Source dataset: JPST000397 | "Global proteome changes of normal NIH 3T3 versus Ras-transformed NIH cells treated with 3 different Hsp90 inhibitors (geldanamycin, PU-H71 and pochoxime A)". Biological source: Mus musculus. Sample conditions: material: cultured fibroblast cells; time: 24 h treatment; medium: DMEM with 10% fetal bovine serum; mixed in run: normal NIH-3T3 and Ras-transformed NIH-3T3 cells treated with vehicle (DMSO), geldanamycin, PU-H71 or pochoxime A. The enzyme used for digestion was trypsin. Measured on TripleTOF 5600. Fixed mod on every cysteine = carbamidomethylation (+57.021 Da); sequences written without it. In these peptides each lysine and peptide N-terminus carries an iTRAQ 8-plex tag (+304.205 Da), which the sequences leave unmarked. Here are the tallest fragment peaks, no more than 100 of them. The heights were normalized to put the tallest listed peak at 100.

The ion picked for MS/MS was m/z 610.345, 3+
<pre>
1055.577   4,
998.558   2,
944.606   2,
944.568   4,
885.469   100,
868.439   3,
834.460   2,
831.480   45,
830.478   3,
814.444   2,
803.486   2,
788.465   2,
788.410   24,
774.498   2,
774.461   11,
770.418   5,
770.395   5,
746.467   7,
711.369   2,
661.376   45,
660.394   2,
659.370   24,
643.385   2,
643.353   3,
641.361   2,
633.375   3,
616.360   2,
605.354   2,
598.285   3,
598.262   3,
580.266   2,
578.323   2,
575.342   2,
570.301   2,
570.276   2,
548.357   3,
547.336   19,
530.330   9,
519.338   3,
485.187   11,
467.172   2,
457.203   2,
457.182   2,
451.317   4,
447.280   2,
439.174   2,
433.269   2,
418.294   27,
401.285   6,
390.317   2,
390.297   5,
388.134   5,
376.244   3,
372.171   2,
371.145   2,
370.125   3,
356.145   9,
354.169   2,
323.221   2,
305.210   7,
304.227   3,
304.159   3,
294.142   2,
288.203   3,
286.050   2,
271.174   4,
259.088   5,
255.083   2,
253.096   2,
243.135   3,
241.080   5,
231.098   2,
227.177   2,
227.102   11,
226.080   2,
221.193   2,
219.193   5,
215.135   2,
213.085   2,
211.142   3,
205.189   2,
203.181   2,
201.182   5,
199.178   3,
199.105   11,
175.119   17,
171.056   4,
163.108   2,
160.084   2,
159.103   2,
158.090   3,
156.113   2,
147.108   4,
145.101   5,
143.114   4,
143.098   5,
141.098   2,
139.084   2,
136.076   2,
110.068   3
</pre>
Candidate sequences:
  LENLGIPEEELLR - high
Calculated mass: 1828.0249 Da | Bond coverage: 12 of 12 | From protein: Protein Dr1 (Dr1, Q91WV0) | Position in protein: 108-120 | Taxon: Mus musculus | Stretches of unproven order: none
Explained peaks:
ion	m/z
y1-NH3	158.090
y1	175.119
internal PE-CO	199.105
internal LL-CO	199.178
internal IP	211.142
internal PE	227.102
internal LL	227.177
internal EL	243.135
y2-NH3	271.174
y2	288.203
tag ion	305.210
internal PEE	356.145
internal EEE-H2O	370.125
internal EEE	388.134
a1	390.297
y3	401.285
b1	418.294
internal PEEE	485.187
a2	519.338
y4	530.330
b2	547.336
y5-H2O	641.361
y5	659.370
b3	661.376
a4	746.467
y6-H2O	770.395
b4	774.461
y6	788.410
a5	803.486
b5	831.480
y7-NH3	868.439
y7	885.469
b6	944.568
y8	998.558
y9	1055.577